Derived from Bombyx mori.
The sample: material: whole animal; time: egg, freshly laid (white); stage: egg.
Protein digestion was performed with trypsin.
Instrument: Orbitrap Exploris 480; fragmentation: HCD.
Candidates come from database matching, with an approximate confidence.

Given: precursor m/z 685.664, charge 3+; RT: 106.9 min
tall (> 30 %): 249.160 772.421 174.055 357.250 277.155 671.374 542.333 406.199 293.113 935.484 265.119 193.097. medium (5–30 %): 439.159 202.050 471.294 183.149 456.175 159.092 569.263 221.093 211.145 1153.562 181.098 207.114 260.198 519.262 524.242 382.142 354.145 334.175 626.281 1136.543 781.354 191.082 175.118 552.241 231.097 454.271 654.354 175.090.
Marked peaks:
260.198: y2+
357.250: y3+
471.294: y4+
542.333: y5+
671.374: y6+
772.421: y7+
935.484: y8+
1153.562: y9+
277.155: b2+
406.199: b3+
569.263: b4+
454.271: y4-NH3+
654.354: y6-NH3+
249.160: a2+
183.149: int. PL-CO
193.097: int. GY-CO
211.145: int. PL
221.093: int. GY
231.097: int. TE
265.119: int. YT
293.113: int. YE
334.175: int. YLG
354.145: int. YW(diox)-CO
382.142: int. YW(diox)
456.175: int. YEY
159.092: imm W
First choice: LYEYLGYW(diox)YTEANPLK
Est. probability: 0.90
Lower-ranked matches: none in contention
PTMs: dioxidation on W8
Molecular formula: C99H135N19O29
Matched intensity: 77%
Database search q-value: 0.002
Stretches of unproven order: L1-Y2, L5-Y7, L15-K16